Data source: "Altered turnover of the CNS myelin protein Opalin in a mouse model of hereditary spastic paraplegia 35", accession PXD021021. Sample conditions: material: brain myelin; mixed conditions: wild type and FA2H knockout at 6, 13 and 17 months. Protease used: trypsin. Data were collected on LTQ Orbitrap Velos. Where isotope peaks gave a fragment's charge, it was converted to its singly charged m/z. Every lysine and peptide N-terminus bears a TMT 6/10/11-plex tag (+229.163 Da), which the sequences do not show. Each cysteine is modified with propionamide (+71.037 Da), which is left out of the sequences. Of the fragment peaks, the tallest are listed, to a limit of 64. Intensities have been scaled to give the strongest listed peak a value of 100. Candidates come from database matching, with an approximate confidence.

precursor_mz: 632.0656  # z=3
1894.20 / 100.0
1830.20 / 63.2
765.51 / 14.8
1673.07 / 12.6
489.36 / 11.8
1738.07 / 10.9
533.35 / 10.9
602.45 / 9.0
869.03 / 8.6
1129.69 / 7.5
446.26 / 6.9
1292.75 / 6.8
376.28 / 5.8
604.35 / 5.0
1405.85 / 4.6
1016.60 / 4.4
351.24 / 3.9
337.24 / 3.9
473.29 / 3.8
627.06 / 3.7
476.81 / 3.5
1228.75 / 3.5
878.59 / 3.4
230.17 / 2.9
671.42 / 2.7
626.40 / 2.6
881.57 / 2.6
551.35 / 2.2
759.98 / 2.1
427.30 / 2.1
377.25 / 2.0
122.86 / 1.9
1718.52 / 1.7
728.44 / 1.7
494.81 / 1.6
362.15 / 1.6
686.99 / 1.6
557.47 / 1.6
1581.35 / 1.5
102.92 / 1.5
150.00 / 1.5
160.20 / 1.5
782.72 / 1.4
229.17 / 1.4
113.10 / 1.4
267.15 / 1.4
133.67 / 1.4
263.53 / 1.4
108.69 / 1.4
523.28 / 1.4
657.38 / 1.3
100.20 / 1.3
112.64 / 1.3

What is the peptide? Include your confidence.
KNPM(ox)ALYILK (prob. 99%)

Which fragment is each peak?
  230.17 intact tag
  351.24 b2²⁺
  376.28 y1
  473.29 b4²⁺
  489.36 y2
  602.45 y3
  626.40 precursor-NH3³⁺
  765.51 y4
  878.59 y5
  881.57 b4-CH4SO
  1016.60 b5
  1129.69 b6
  1228.75 b7-CH4SO
  1292.75 b7
  1405.85 b8
  1894.20 precursor